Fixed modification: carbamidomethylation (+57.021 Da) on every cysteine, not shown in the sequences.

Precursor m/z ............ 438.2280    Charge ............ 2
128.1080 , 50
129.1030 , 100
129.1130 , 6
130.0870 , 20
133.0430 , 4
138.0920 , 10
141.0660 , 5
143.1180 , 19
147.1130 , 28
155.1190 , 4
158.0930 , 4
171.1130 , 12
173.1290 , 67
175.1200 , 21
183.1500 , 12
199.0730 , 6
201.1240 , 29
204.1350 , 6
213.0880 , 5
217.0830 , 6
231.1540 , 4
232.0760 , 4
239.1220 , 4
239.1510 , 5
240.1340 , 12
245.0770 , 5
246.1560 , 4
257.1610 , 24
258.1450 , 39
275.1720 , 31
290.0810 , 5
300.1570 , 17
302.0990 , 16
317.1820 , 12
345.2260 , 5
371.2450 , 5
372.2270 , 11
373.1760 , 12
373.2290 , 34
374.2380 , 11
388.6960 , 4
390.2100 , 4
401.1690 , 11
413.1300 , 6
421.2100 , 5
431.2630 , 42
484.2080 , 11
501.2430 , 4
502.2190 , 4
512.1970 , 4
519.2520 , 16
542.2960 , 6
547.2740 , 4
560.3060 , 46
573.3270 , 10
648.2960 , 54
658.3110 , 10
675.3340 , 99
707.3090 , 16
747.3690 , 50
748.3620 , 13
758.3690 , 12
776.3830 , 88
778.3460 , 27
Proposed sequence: VTN(+0.98)EGVQK
Match probability: 99%
Modified residues: deamidation on N3; Calculated mass: 874.4396 Da; Precursor error: +2.1 ppm; Explained intensity: 58%; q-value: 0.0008
Assignments: 147.11 y1; 275.17 y2; 374.24 y3; 431.26 y4; 560.31 y5; 675.33 y6; 776.38 y7; 388.70 y7^2; 201.12 b2; 502.22 b5; 129.10 y1-18; 130.09 y1-17; 257.16 y2-18; 258.15 y2-17; 542.30 y5-18; 658.31 y6-17; 758.37 y7-18; 484.21 b5-18; 173.13 a2; 199.07 int(TN(+0.98)-18); 217.08 int(TN(+0.98)); 245.08 int(N(+0.98)E); 302.10 int(N(+0.98)EG); 401.17 int(N(+0.98)EGV)

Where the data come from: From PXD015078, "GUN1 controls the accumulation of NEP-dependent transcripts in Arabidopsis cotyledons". Material from Arabidopsis thaliana was analysed. Sample details: strain: Col-0; genotype: wild type; material: seedlings (cotyledons); treatment: none (no lincomycin); time: 6 days after sowing; extract: soluble protein fraction. Protease for the digest: trypsin. Data acquired on Q Exactive.